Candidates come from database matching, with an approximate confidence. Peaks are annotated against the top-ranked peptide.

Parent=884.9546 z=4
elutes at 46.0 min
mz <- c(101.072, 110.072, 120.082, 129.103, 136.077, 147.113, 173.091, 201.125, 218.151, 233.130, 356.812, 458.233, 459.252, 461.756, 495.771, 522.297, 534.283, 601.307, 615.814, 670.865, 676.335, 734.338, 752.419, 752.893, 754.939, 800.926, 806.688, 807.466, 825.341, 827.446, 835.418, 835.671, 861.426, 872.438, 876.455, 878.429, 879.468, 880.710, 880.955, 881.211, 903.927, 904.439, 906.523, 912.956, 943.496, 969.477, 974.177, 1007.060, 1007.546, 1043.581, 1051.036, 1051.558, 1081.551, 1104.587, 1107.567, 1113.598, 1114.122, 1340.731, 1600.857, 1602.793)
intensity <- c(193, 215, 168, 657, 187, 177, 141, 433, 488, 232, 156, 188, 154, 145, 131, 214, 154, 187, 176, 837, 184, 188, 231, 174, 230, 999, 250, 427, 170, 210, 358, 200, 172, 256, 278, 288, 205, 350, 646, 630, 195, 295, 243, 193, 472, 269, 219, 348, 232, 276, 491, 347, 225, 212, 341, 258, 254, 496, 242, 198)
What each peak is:
* 101.07 = Q immonium
* 110.07 = H immonium
* 120.08 = F immonium
* 129.10 = y1-H2O
* 136.08 = Y immonium
* 147.11 = y1
* 201.13 = a2
* 218.15 = y2
* 522.30 = y9++
* 534.28 = y14+++
* 601.31 = b5-H2O
* 670.87 = y12++
* 800.93 = y14++
* 807.47 = y7
* 880.71 = parent-NH3++++
* 880.96 = parent-NH3++++ isotope
* 881.21 = parent-NH3++++ 2nd isotope
* 903.93 = b16-NH3++
* 906.52 = y8
* 943.50 = y17++
* 1043.58 = y9
* 1051.04 = y19++
* 1107.57 = y20++
* 1340.73 = y12
* 1600.86 = y14
Leading candidate: EVDKFNGLKYELSQN(+0.98)GLPYPAEHVLAYLEAK
Posterior probability: 75%
Next best: EVDKFN(+0.98)GLKYELSQNGLPYPAEHVLAYLEAK (prob. 5%); something unlisted (prob. 20%)
Too few site-determining ions to place the modification firmly.

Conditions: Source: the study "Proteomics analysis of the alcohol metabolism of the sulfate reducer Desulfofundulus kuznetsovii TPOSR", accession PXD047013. The analysed material came from Desulfofundulus sp. TPOSR. The sample: strain: TPOSR (DSM 110707); genome: GCF_011393055.1; material: cells; treatment: lactate (20 mM) as electron donor; time: mid-exponential phase. Cleavage enzyme: trypsin. Instrument: Orbitrap Exploris 480, HCD.